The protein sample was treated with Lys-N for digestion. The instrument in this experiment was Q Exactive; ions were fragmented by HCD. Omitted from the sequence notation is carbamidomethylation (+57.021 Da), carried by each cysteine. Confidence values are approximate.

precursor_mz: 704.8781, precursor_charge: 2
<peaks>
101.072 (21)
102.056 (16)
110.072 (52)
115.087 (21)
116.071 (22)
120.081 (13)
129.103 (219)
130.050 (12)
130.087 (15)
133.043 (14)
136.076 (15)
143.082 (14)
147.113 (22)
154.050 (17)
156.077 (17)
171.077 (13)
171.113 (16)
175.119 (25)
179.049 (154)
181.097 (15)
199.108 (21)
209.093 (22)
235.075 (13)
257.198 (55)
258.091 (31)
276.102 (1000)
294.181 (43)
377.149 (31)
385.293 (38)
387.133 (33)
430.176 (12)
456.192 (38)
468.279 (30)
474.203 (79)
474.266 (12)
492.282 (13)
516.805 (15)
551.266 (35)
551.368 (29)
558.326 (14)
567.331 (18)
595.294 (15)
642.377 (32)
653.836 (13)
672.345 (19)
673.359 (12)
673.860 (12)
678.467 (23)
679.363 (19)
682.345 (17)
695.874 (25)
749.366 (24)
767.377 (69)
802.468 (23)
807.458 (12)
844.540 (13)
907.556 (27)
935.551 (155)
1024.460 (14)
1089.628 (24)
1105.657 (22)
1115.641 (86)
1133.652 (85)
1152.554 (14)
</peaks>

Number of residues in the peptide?
It contains 12 residues.

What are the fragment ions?
y1 (179.049), y2 (276.102), y3 (377.149), y4 (474.203), y7 (767.377), y9 (1024.460), y10 (1152.554), b2 (257.198), b3 (385.293), b5 (642.377), b8 (935.551), b8++ (468.279), b9++ (516.805), b10 (1133.652), b10++ (567.331), y2-H2O (258.091), y4-H2O (456.192), y7-H2O (749.366), b10-H2O (1115.641), b10-H2O++ (558.326), a8 (907.556), a10 (1105.657), parent-H2O++ (695.874), internal PT-CO (171.113), internal PT-H2O (181.097), internal PT (199.108), internal PPV (294.181), internal PPVPT (492.282), internal PCPPV (551.266), imm. C(cam) (133.043)

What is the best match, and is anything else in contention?
KKKPCPPVPTPC
Probability correct: 99%

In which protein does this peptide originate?
VWFA domain-containing protein (A0A1I8JFZ9), residues 1604 to 1615; it is shared, with other genes numbering 7.

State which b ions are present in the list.
b2, b3, b5, b8, b9 and b10.